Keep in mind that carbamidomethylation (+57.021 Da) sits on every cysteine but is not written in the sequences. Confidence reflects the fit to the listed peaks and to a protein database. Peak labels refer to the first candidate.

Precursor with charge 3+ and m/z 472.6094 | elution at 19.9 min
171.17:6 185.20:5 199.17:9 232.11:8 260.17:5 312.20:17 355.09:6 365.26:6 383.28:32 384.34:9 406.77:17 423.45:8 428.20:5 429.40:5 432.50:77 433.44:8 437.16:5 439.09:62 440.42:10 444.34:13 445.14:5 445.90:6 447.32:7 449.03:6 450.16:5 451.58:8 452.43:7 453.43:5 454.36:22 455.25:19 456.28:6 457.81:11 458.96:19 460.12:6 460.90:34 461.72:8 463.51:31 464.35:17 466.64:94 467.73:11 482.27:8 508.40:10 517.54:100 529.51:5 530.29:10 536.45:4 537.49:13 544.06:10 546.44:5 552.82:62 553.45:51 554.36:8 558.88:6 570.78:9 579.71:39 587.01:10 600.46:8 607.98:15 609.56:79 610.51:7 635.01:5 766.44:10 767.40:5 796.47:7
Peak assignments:
  171.17 a2
  199.17 b2
  312.20 b3
  383.28 y3 or b4
  406.77 y12^3
  432.50 y8^2
  439.09 y13^3
  444.34 b10-H2O^2
  454.36 a5
  458.96 y9-H2O^2
  466.64 p-H2O^3
  482.27 b5
  508.40 b11-H2O^2 or y10-H2O^2
  517.54 b11^2 or y10^2
  544.06 y11-H2O^2
  552.82 y11^2
  609.56 y12^2
  766.44 y7
  767.40 y7 M+1
Suggested sequence: TPLAVAPPTGKHAR
Match probability: 99%
Chemical formula: C63H106N20O17
Calculated monoisotopic mass: 1414.8045 Da
Mass error: +1.3 ppm
Explained intensity: 58%
Backbone bonds with an ion: 6 of 13
Observed mass: 1414.806 Da
Stretches of unproven order: A4-V5, P8-R14

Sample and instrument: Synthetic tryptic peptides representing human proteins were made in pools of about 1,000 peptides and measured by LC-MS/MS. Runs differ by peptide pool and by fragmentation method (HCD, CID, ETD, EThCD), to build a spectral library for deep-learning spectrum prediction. The fragmentation method was CID, and the measurements were made on Orbitrap Fusion ETD. Fragments were measured at unit resolution, so match them within 0.5 m/z. The sample consists of synthetic peptides.